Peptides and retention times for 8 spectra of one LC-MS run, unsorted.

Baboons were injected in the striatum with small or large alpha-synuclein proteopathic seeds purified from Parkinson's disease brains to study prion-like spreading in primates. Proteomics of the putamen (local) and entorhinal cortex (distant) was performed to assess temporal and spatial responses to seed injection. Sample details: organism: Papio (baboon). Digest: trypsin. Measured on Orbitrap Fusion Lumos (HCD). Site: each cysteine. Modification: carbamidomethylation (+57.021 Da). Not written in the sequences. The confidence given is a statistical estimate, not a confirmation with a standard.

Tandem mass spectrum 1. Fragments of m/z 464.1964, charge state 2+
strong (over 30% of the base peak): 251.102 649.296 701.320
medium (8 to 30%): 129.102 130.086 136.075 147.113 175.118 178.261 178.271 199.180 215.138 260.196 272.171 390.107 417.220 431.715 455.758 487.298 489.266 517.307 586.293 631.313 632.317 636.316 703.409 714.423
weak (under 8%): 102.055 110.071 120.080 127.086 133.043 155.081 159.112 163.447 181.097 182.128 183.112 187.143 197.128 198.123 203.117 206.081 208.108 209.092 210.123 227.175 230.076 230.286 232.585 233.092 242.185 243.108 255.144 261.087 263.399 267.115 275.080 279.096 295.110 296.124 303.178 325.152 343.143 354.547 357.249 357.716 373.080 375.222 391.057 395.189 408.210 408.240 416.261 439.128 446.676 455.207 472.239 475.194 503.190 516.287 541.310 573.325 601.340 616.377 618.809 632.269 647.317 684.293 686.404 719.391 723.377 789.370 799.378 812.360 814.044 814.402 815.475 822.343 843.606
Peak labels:
129.102,y1-H2O
130.086,y1-NH3
133.043,imm C(cam)
136.075,imm Y
147.113,y1
242.185,y2-H2O
251.102,a2
260.196,y2
261.087,b2-H2O
279.096,b2
325.152,y5(2+)
375.222,y3
390.107,int CND
439.128,b3
472.239,y4-NH3
489.266,y4
503.190,int CNDL
632.269,y5-NH3
649.296,y5
812.360,y6
Candidate: DYCNDLK
Estimated probability: 99%
Runners-up: none
Retention time: 26.9 min

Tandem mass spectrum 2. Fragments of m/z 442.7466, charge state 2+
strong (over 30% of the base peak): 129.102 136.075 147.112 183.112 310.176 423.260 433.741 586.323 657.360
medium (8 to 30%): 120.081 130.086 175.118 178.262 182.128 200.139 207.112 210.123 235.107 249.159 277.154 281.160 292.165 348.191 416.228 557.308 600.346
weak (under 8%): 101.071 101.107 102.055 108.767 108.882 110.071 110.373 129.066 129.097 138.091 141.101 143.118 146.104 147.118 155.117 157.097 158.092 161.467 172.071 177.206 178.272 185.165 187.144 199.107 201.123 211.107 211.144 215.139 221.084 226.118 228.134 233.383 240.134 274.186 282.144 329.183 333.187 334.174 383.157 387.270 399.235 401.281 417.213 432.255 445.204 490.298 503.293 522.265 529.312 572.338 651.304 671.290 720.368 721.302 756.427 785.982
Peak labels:
101.071,a1
101.107,imm K
129.102,y1-H2O
130.086,y1-NH3
136.075,imm Y
147.112,y1
200.139,a2
207.112,int AY-CO
210.123,b2-H2O
211.107,b2-NH3
228.134,b2
235.107,int AY
249.159,int YI-CO
277.154,int YI
281.160,b3-H2O
282.144,b3-NH3
292.165,y2-H2O
310.176,y2
329.183,y5(2+)
334.174,int VAY
348.191,int AYI
423.260,y3
433.741,parent-H2O(2+)
445.204,b4-NH3
557.308,b5-H2O
586.323,y4
657.360,y5
720.368,b6-H2O
756.427,y6
Candidate: QVAYIYK
Estimated probability: 99%
Runners-up: none
Retention time: 31.7 min

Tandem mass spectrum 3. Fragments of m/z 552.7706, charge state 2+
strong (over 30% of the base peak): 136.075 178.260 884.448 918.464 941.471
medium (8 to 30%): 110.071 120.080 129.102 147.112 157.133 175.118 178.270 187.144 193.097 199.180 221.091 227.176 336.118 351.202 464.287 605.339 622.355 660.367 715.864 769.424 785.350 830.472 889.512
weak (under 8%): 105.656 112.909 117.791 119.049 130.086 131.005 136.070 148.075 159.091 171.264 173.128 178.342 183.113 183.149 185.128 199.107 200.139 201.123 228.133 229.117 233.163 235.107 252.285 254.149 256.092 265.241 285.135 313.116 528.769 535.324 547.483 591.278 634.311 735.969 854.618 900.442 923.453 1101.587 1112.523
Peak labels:
120.080,imm F
129.102,y1-H2O
130.086,y1-NH3
136.075,imm Y
147.112,y1
157.133,int AL-CO
185.128,int AL
193.097,a2
221.091,b2
235.107,int FS
336.118,b3
351.202,y3
464.287,y4
535.324,y5
622.355,y6
769.424,y7
884.448,y8
923.453,y9-H2O
941.471,y9
Candidate: YGDFSALGFK
Estimated probability: 99%
Runners-up: none
Retention time: 58.9 min

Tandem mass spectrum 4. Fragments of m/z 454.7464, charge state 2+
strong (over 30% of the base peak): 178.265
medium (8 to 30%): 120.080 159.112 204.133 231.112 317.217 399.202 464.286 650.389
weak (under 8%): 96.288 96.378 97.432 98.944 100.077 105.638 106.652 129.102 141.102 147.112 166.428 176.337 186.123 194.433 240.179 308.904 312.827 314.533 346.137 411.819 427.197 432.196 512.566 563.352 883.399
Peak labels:
120.080,imm F
129.102,y1-H2O
147.112,y1
186.123,y2-H2O
204.133,y2
231.112,a2
317.217,y3
346.137,b3
427.197,b4-H2O
464.286,y4
563.352,y5
650.389,y6
Candidate: (pyro)-QFSVFLGK
Estimated probability: 99%
Runners-up: none
Retention time: 80.7 min

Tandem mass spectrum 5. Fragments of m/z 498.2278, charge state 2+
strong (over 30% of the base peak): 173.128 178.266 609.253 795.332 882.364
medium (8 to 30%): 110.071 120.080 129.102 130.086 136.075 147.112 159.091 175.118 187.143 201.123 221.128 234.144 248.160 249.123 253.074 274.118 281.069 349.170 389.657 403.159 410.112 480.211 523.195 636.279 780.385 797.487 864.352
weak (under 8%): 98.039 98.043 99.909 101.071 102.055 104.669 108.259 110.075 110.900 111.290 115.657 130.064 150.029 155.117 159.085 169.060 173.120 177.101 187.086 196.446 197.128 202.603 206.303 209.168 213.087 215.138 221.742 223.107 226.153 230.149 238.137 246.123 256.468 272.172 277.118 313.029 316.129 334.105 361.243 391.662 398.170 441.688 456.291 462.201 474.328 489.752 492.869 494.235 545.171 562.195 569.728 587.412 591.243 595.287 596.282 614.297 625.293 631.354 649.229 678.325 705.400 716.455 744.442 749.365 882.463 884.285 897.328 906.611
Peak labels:
102.055,imm E
129.102,y1-H2O
130.086,y1-NH3
147.112,y1
159.091,imm W
173.128,a2
201.123,b2
234.144,y2
246.123,int SW-CO
274.118,int SW
316.129,int WE
334.105,int MDS
349.170,y3
389.657,y6-NH3(2+)
398.170,y6(2+)
403.159,int SWE
441.688,y7(2+)
462.201,y4-H2O
480.211,y4
562.195,int WEMD
591.243,y5-H2O
609.253,y5
795.332,y6
864.352,y7-H2O
882.364,y7
Candidate: ISWEMDSK
Estimated probability: 99%
Runners-up: none
Retention time: 41.5 min

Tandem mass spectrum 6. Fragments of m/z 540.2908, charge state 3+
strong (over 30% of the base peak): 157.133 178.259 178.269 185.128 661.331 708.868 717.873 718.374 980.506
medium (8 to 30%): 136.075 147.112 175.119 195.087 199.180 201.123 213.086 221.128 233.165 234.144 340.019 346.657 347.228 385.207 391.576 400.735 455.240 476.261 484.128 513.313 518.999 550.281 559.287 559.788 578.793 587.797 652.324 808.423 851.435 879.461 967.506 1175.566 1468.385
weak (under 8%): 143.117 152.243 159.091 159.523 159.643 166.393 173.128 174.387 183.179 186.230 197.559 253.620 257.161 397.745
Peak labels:
147.112,y1
157.133,a2
173.128,int SI-CO
185.128,b2
195.087,int GH
201.123,int SI
234.144,y2
347.228,y3
455.240,int LFGH
550.281,y10-H2O(2+)
559.287,y10(2+)
559.788,y10(2+) M+1
578.793,y11-H2O(2+)
587.797,y11(2+)
652.324,y12-H2O(2+)
661.331,y12(2+)
708.868,y13-H2O(2+)
717.873,y13(2+)
718.374,y13(2+) M+1
808.423,y7
879.461,y8
980.506,y9
Candidate: ALLFGHTASITCLSK
Estimated probability: 99%
Runners-up: none
Retention time: 51.6 min

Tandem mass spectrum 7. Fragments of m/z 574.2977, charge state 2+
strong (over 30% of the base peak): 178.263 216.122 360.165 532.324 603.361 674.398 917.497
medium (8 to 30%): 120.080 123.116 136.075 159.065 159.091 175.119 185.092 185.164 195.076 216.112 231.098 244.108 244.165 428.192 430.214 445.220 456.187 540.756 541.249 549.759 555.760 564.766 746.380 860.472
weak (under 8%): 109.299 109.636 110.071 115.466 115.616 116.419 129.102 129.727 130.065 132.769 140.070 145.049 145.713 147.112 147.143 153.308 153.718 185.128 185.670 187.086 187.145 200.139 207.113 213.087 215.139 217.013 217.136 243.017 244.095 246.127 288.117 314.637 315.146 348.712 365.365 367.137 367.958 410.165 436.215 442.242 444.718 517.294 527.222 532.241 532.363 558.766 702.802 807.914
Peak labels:
120.080,imm F
159.091,imm W
175.119,y1
213.087,b2-H2O
231.098,b2
288.117,b3
315.146,int GWA
456.187,b4-H2O
527.222,b5-H2O
532.324,y4
603.361,y5
674.398,y6
860.472,y7
917.497,y8
Candidate: ETGWAAPFLR
Estimated probability: 99%
Runners-up: none
Retention time: 62.8 min

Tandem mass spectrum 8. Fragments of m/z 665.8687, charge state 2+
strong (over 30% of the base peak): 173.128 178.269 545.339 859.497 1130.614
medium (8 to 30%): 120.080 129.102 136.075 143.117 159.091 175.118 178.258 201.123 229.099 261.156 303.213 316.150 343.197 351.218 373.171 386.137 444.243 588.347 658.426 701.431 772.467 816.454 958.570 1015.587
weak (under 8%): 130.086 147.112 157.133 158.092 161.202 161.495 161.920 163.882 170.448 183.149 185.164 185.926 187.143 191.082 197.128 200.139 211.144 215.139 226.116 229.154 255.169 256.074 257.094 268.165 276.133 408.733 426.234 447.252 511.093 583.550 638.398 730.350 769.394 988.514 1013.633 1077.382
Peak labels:
158.092,y1-NH3
173.128,a2
175.118,y1
201.123,b2
316.150,b3
373.171,b4
545.339,y5
658.426,y6
772.467,y7
859.497,y8
958.570,y9
1015.587,y10
1130.614,y11
Candidate: SLDGVSNIGSIIR
Estimated probability: 99%
Runners-up: none
Retention time: 59.6 min